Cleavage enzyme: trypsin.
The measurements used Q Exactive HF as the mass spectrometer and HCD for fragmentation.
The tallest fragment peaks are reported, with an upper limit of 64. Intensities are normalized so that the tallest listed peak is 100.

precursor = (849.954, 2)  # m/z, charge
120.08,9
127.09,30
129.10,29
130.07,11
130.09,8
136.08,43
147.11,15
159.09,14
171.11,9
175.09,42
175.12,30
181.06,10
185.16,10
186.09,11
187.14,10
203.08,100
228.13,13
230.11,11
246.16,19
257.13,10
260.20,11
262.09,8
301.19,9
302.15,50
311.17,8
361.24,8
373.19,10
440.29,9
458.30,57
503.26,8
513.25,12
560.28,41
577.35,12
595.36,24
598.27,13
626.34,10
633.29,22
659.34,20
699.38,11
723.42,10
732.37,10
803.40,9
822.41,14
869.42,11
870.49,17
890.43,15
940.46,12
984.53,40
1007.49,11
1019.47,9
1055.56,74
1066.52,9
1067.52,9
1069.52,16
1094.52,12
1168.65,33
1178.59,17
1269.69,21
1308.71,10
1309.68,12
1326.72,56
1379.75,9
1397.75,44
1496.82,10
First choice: AMVAGTLANFQHPTLK
Match probability: 0.99
Mods: none | Matched intensity: 62% | Bonds covered: 14 of 15 | Measured neutral mass: 1697.893 Da
Peak annotations: 147.11 = y1 +K, 260.20 = y2 +L, 361.24 = y3 +T, 458.30 = y4 +P, 595.36 = y5 +H, 723.42 = y6 +Q, 870.49 = y7 +F, 984.53 = y8 +N, 1055.56 = y9 +A, 1168.65 = y10 +L, 1269.69 = y11 +T, 1326.72 = y12 +G, 1397.75 = y13 +A, 699.38 = y13^2, 1496.82 = y14 +V, 203.08 = b2 +AM, 302.15 = b3 +V, 373.19 = b4 +A, 129.10 = y1-H2O, 130.09 = y1-NH3, 440.29 = y4-H2O, 577.35 = y5-H2O, 1308.71 = y12-H2O, 1379.75 = y13-H2O, 513.25 = b6-H2O, 626.34 = b7-H2O, 175.09 = a2, 171.11 = int. VA, 186.09 = int. AN, 228.13 = int. VAG, 230.11 = int. AGT, 120.08 = imm F